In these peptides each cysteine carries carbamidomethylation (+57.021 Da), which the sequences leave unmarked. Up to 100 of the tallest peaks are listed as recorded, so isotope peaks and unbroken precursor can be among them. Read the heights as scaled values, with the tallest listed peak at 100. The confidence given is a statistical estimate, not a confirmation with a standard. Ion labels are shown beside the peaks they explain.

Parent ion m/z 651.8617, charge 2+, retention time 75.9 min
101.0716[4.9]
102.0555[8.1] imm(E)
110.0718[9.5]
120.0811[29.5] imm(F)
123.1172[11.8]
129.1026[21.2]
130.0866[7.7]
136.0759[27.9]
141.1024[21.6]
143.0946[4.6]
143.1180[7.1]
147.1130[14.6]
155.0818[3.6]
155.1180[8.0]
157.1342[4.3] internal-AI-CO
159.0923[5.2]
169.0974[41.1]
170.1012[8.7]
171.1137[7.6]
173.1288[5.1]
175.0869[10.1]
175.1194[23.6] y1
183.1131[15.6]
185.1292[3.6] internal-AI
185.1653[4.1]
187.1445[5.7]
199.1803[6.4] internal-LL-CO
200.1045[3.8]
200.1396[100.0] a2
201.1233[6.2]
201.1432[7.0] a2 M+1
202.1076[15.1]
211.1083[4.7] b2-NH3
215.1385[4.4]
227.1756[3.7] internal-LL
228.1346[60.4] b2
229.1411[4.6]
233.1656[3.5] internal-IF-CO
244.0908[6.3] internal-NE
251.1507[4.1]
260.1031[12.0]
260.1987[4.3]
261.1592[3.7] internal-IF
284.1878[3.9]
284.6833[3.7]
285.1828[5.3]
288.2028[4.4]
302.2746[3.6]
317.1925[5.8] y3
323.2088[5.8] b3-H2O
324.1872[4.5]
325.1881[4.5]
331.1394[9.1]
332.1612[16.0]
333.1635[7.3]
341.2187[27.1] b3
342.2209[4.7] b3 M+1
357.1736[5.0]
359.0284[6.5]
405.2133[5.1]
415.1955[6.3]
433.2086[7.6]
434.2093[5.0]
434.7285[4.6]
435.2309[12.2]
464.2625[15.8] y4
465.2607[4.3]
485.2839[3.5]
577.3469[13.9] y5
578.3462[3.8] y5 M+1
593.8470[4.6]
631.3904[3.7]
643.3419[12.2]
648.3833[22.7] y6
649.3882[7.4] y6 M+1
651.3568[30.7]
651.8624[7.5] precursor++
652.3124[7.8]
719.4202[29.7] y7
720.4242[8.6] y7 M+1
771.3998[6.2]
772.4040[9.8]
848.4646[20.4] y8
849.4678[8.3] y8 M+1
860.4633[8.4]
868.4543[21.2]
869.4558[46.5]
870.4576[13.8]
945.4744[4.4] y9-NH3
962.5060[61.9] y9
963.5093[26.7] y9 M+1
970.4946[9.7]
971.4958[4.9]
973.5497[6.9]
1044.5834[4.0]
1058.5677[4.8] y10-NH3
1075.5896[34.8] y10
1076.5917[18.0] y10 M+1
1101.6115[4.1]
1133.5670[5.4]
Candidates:
- NLLNEAAIFAAR (99%)
Calculated mass: 1301.7092 Da
Intensity explained: 49%
Source protein: FtsH protease (FTSH, D8LBE1)
Protein positions: 477-488
Observed mass: 1301.709 Da

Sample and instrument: The sample analysed here came from Ectocarpus siliculosus. Sample details: strain: Ec32; material: histones from isolated nuclei; extract: acid-extracted histones, SDS-PAGE gel band, protease digest. Digested with trypsin. Peptides were fragmented with HCD and the spectra were recorded on Q Exactive HF-X.